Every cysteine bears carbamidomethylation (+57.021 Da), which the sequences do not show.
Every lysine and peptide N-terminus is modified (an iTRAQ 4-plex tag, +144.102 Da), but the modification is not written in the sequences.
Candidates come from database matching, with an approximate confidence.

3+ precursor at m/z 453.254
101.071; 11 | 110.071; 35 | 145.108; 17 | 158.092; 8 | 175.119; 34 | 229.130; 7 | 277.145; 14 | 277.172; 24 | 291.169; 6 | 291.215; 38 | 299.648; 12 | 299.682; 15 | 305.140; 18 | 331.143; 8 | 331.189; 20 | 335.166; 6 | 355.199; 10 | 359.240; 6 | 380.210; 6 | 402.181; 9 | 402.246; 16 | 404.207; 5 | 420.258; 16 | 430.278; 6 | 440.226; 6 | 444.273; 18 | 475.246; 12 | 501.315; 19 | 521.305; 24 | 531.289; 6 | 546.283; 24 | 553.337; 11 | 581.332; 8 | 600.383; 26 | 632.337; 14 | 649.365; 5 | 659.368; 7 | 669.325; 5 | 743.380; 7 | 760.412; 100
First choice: WLHQQTEK, 0.99
Modifications: only the fixed ones
Calculated mass: 1356.7394 Da
Share of listed intensity explained: 40%
Cleavages seen: 7 of 7
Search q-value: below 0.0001
Source protein: UDP-glucose:glycoprotein glucosyltransferase 1 (Uggt1, Q6P5E4)
Protein positions: 1324-1331
Species: Mus musculus
Precursor neutral mass: 1356.740 Da
Order taken from the database: none
Assignments: 101.071 (imm. Q); 110.071 (imm. H); 145.108 (whole tag); 291.169 (b3++); 291.215 (y1); 331.189 (b1); 355.199 (b4++); 380.210 (y5-H2O++); 402.246 (y2-H2O); 420.258 (y2); 444.273 (b2); 521.305 (y3); 553.337 (a3); 581.332 (b3); 632.337 (y4-NH3); 649.365 (y4)

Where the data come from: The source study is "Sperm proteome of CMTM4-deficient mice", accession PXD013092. Taxon: Mus musculus. Recorded for this sample: material: sperm; itraq mix: Cmtm4 knockout and wild type. Proteolysis: trypsin. Note that the instrument was Q Exactive.